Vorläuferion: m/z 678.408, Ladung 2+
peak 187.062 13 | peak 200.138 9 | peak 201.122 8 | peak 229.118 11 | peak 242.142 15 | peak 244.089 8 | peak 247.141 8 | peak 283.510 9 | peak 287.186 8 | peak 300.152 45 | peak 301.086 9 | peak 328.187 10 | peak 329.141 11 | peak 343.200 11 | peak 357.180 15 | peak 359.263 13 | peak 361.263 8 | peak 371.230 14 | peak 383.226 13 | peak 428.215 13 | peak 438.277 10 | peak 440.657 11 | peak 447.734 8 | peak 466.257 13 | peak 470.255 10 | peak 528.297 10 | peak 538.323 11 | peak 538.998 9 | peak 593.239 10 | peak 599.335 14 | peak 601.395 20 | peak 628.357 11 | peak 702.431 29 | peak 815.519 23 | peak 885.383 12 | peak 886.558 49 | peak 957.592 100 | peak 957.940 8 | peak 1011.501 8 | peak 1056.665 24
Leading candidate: ADIVAALTLEVLK
P(correct): 99%
Close rivals: none found
Calculated monoisotopic mass: 1354.8072 Da | Cleavages seen: 7 of 12 | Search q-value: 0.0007 | From protein: Histidine ammonia-lyase (Hal, P21213) | Location: 330-342 | Cleavage: one end was not made by the enzyme | Stretches of unproven order: A1-I3, L9-E10, V11-K13
Fragment ions: 201.12: internal-DI-28, 229.12: internal-DI, 300.15: b(3), 328.19: internal-DIV, 359.26: y(3), 470.26: b(5), 601.40: y(5), 702.43: y(6), 815.52: y(7), 886.56: y(8), 957.59: y(9), 1056.67: y(10)

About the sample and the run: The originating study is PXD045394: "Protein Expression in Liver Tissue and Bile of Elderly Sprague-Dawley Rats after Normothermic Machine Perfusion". Organism of origin: Rattus norvegicus. The study asks how donor age affects liver graft quality during normothermic ex vivo machine perfusion. Livers from 3- and 12-month-old rats were either perfused for 6 hours at 37 °C or kept in static cold storage as reference (6 per group). Liver tissue and bile after perfusion were analysed by label-free proteomics. The sample: strain: Sprague-Dawley; material: liver tissue. Digested with trypsin. MS instrument: impact II.